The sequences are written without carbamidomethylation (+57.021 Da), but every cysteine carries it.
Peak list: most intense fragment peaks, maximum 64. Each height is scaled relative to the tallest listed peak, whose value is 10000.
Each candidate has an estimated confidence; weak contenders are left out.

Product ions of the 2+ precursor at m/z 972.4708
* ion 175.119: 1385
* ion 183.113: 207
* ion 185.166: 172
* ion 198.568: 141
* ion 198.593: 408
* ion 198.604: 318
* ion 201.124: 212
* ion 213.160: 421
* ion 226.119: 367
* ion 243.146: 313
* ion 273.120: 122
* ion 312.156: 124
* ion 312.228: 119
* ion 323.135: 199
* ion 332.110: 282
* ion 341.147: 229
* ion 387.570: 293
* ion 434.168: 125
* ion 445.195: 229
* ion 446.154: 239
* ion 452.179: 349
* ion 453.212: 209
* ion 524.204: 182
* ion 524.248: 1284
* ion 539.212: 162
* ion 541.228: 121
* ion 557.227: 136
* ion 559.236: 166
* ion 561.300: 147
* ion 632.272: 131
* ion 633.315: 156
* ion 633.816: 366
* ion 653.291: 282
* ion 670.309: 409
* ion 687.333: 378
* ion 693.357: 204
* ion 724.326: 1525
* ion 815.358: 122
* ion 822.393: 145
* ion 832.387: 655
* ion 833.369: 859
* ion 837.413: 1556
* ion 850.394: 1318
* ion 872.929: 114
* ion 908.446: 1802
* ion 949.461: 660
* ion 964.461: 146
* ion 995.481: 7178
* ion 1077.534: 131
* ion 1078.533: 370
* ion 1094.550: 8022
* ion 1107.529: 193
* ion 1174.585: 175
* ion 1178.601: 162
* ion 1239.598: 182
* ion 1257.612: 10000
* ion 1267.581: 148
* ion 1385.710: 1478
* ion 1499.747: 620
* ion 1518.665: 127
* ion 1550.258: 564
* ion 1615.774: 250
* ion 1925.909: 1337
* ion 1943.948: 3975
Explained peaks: y1 175.12 | y3 453.21 | y4 524.25 | y5 653.29 | y6 724.33 | y7 837.41 | y8 908.45 | y9 995.48 | y10 1094.55 | y11 1257.61 | y12 1385.71 | y12++ 693.36 | y13 1499.75 | b2 201.12 | b4 445.20 | b5 559.24 | b6 687.33 | b7 850.39 | b8 949.46 | b10 1107.53 | y2-NH3 273.12 | y10-NH3 1077.53 | y11-H2O 1239.60 | b2-H2O 183.11 | b3-H2O 312.16 | b5-H2O 541.23 | b6-NH3 670.31 | b7-H2O 832.39 | b7-NH3 833.37 | prec 1943.95 | int(NK) 243.15 | int(SED) 332.11 | int(SEDN) 446.15
Putative peptide: LSEDNKYVSALAEAYDR 0.99
Monoisotopic mass: 1942.9272 Da
Mass error: -0.1 ppm
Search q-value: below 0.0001
Protein: 1-acyl-sn-glycerol-3-phosphate acyltransferase (FUT82_00990, A0A0B7GYV1)
Residues: 118-134
Residues whose order the peaks leave open: L1-S2, E3-D4, Y15-D16

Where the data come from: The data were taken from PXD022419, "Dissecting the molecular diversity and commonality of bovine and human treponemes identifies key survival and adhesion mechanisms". Experimental condition: organism: Treponema phagedenis; material: cell pellet. The protein sample was treated with trypsin for digestion. Mass spectrometer: Q Exactive.